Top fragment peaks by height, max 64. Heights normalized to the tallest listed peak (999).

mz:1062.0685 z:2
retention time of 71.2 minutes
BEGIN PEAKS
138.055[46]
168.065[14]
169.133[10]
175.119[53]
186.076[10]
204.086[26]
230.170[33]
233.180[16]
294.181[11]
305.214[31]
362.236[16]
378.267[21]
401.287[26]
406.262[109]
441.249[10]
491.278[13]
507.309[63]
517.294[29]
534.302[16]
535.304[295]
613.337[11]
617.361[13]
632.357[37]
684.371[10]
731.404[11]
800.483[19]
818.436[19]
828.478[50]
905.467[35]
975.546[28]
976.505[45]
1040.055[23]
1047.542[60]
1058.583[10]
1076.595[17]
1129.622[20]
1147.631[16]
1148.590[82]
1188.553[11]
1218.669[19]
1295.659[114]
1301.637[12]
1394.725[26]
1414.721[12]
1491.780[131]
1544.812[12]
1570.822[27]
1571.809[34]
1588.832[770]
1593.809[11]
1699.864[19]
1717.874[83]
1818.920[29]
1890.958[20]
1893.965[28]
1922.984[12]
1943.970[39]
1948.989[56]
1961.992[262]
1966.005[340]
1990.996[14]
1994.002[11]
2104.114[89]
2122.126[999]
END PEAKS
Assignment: [TMTpro]-TEPPVFTAASSNSELIR, probability 99%
Modified residues: a TMTpro tag on the N-terminus; Theoretical neutral mass: 2122.1231 Da; Mass error: -0.3 ppm; Protein match: Deubiquitinating protein VCPIP1 (Vcpip1, Q8CF97); Position in protein: 1066-1082; Neutral mass: 2122.122 Da; Stretches of unproven order: none
Marked peaks: 175.119 is y1, 294.181 is int(PPV), 305.214 is tag ion, 378.267 is a1, 401.287 is y3, 406.262 is b1, 441.249 is int(PPVF), 507.309 is a2, 517.294 is b2-H2O, 535.304 is b2, 613.337 is int(PPVFTA), 617.361 is y5, 632.357 is b3, 731.404 is y6, 800.483 is a5, 818.436 is y7, 828.478 is b5, 905.467 is y8, 975.546 is b6, 976.505 is y9, 1047.542 is y10, 1058.583 is b7-H2O, 1076.595 is b7, 1129.622 is b8-H2O, 1147.631 is b8, 1148.590 is y11, 1218.669 is b9, 1295.659 is y12, 1394.725 is y13, 1491.780 is y14, 1570.822 is y15-H2O, 1571.809 is y15-NH3, 1588.832 is y15, 1593.809 is b13, 1699.864 is y16-H2O, 1717.874 is y16, 1818.920 is b15-NH3

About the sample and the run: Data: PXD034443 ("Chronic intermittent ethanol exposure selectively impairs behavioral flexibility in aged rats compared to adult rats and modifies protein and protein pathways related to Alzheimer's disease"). Sample source (organism): Rattus norvegicus. Sample details: material: hippocampus; time: young adult (8 weeks old at start); tmt mix: ethanol gavage and water gavage rats; fraction: 21. The enzyme used for digestion was trypsin. Analysis was carried out on Q Exactive HF.